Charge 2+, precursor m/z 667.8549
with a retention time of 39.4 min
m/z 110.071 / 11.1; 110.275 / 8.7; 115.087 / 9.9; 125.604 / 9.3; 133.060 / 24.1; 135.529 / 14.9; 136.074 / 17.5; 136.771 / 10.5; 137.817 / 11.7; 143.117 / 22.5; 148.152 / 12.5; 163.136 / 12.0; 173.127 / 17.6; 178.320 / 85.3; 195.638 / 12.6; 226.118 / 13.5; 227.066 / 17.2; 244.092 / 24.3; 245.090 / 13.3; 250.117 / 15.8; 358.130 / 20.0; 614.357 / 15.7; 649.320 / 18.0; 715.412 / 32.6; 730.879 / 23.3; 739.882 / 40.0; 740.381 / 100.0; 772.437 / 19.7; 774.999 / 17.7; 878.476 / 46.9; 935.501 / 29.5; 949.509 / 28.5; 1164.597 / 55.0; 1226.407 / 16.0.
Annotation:
- 614.357: y6
- 715.412: y7
- 878.476: y8
- 949.509: y9
- 1164.597: y12
- 143.117: a2
- 136.074: immonium Y
Top hit: AVGSAAYTASAPIR
Assignment confidence: very likely, 90%
Elemental formula: C58H95N17O19 | Mass error: -2.8 ppm | Explained intensity: 26% | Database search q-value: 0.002 | Neutral mass: 1333.695 Da

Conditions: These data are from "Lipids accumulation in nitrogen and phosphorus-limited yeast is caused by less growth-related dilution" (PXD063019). Species listed for the study: Yarrowia lipolytica and Rhodotorula toruloides. Conditions of this sample: strain: IFO0880; material: cells; method: label-free data-dependent acquisition, Orbitrap Fusion Lumos. Enzyme used for proteolysis: trypsin. Fragmentation = HCD.